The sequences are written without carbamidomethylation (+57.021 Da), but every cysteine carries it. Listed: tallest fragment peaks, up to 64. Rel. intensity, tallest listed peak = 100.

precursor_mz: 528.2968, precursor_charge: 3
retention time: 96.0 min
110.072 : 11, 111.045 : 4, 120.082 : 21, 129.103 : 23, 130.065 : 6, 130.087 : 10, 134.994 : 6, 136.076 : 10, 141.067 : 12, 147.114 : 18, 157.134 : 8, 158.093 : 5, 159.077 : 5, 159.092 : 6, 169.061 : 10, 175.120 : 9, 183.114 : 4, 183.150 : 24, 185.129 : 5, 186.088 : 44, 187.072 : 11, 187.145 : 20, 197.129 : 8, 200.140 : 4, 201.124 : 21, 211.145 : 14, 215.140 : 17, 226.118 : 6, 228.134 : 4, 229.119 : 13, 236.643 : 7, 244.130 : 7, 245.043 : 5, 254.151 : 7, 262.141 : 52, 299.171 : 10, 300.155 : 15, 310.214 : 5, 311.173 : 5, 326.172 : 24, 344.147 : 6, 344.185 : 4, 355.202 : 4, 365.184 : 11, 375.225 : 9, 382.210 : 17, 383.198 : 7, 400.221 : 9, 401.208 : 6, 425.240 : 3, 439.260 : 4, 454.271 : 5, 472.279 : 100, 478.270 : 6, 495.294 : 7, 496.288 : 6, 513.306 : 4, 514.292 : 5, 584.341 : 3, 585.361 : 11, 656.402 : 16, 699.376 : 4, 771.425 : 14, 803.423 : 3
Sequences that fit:
1. ANLTLADLDALPIDK: confident
Modifications: none
Chemical formula: C70H119N17O24
Precursor mass error: +4.5 ppm
Bonds covered: 13 of 14
Species: Kuenenia stuttgartiensis
Order not shown by the fragments: A1-N2
Peak annotations: {"129.103": "y1-H2O", "130.087": "y1-NH3", "147.114": "y1", "157.134": "internal LA-CO", "158.093": "a2", "159.077": "internal AD-CO", "169.061": "b2-NH3", "183.150": "internal LP-CO", "185.129": "internal LA", "186.088": "b2", "187.072": "internal AD", "187.145": "internal LT-CO", "197.129": "internal LT-H2O", "200.140": "internal NL-CO", "201.124": "internal DL-CO", "211.145": "internal LP", "215.140": "internal LT", "228.134": "internal NL", "229.119": "internal DL", "236.643": "y4^2", "244.130": "y2-H2O", "262.141": "y2", "299.171": "b3", "300.155": "internal LAD", "326.172": "internal PID", "344.147": "internal DLD", "375.225": "y3", "382.210": "b4-H2O", "383.198": "b4-NH3", "400.221": "b4", "439.260": "internal LPID", "454.271": "y4-H2O", "472.279": "y4", "495.294": "b5-H2O", "513.306": "b5", "584.341": "b6", "585.361": "y5", "656.402": "y6", "699.376": "b7", "771.425": "y7"}

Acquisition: Species listed for the study: Candidatus Kuenenia stuttgartensis and Candidatus Brocadia sapporoensis. Recorded for this sample: material: enrichment culture biomass. The proteins underwent trypsin digestion. Note that the data were acquired on Q Exactive with HCD fragmentation.